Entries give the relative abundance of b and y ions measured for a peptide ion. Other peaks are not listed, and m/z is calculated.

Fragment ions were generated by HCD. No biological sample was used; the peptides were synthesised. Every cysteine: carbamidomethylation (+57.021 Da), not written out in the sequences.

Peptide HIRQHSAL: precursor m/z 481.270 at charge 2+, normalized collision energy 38
132.102 999 y(1)
251.150 292 b(2)
336.688 480 b(5)²⁺
380.204 609 b(6)²⁺
415.723 273 b(7)²⁺
535.310 247 b(4)
711.390 422 y(6)
824.474 239 y(7)

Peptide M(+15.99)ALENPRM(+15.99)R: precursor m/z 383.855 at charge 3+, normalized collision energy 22
175.119 60 y(1)
219.080 126 b(2)
288.158 88 y(4)²⁺
332.164 42 b(3)
345.179 192 y(5)²⁺
409.701 685 y(6)²⁺
466.243 999 y(7)²⁺
501.761 717 y(8)²⁺

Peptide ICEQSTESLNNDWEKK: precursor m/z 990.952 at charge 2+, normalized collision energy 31
147.113 127 y(1)
274.122 999 b(2)
275.208 499 y(2)
403.165 519 b(3)
404.250 127 y(3)
531.223 133 b(4)
590.330 516 y(4)
618.255 89 b(5)
705.357 122 y(5)
819.400 169 y(6)
848.345 103 b(7)
854.395 274 y(14)²⁺
933.442 568 y(7)
934.410 997 y(15)²⁺
1046.526 332 y(8)
1133.559 835 y(9)
1262.601 514 y(10)
1363.649 586 y(11)
1450.681 378 y(12)

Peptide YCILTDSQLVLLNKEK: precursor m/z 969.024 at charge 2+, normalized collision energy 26
147.113 30 y(1)
276.155 91 y(2)
324.101 999 b(2)
404.250 141 y(3)
437.185 886 b(3)
518.293 446 y(4)
550.269 216 b(4)
631.377 346 y(5)
651.317 100 b(5)
694.393 24 y(12)²⁺
744.461 562 y(6)
750.935 147 y(13)²⁺
766.344 139 b(6)
807.477 332 y(14)²⁺
843.530 237 y(7)
853.376 60 b(7)
887.493 173 y(15)²⁺
956.614 224 y(8)
981.435 78 b(8)
1084.672 85 y(9)
1094.519 141 b(9)
1171.704 343 y(10)
1193.587 178 b(10)
1286.731 424 y(11)
1306.671 82 b(11)
1387.779 637 y(12)
1500.863 367 y(13)
1613.947 108 y(14)

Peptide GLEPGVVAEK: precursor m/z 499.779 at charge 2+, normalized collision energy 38
147.113 268 y(1)
171.113 914 b(2)
276.155 197 y(2)
300.155 106 b(3)
347.193 595 y(3)
350.205 271 y(7)²⁺
446.261 601 y(4)
454.230 74 b(5)
545.329 120 y(5)
553.298 208 b(6)
602.351 472 y(6)
699.404 999 y(7)
828.446 62 y(8)

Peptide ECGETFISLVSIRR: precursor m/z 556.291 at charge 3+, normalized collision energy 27
175.119 19 y(1)
266.172 7 y(4)²⁺
290.081 41 b(2)
315.706 7 y(5)²⁺
331.220 1 y(2)
347.102 8 b(3)
372.248 11 y(6)²⁺
415.764 105 y(7)²⁺
444.304 2 y(3)
472.306 132 y(8)²⁺
476.145 2 b(4)
531.336 4 y(4)
545.840 263 y(9)²⁺
596.364 565 y(10)²⁺
630.405 4 y(5)
660.885 138 y(11)²⁺
689.396 999 y(12)²⁺
743.489 1 y(6)
769.411 45 y(13)²⁺
830.521 3 y(7)
943.605 2 y(8)

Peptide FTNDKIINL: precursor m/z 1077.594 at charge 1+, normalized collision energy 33
246.145 16 y(2)
249.123 113 b(2)
363.166 92 b(3)
478.193 416 b(4)
600.408 46 y(5)
606.288 357 b(5)
715.435 37 y(6)
719.372 999 b(6)
829.478 22 y(7)
832.456 398 b(7)
946.499 78 b(8)

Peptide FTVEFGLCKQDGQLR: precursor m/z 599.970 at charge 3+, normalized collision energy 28
175.119 98 y(1)
249.123 214 b(2)
288.203 34 y(2)
473.283 64 y(4)
477.234 45 b(4)
502.751 59 y(8)²⁺
587.803 200 y(10)²⁺
588.310 247 y(5)
661.338 467 y(11)²⁺
716.369 723 y(6)
725.859 598 y(12)²⁺
775.393 999 y(13)²⁺
825.917 373 y(14)²⁺
1004.494 55 y(8)

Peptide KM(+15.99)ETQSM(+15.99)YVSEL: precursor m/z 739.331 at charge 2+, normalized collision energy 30
132.102 230 y(1)
261.145 254 y(2)
276.138 67 b(2)
348.177 622 y(3)
361.163 41 b(6)²⁺
405.180 126 b(3)
434.681 450 b(7)²⁺
447.245 87 y(4)
506.228 95 b(4)
516.212 528 b(8)²⁺
565.746 235 b(9)²⁺
609.263 244 b(10)²⁺
610.308 70 y(5)
634.286 314 b(5)
673.784 58 b(11)²⁺
721.319 201 b(6)
844.376 22 y(7)
868.354 999 b(7)
1031.417 915 b(8)
1130.486 661 b(9)
1217.518 186 b(10)
1346.560 45 b(11)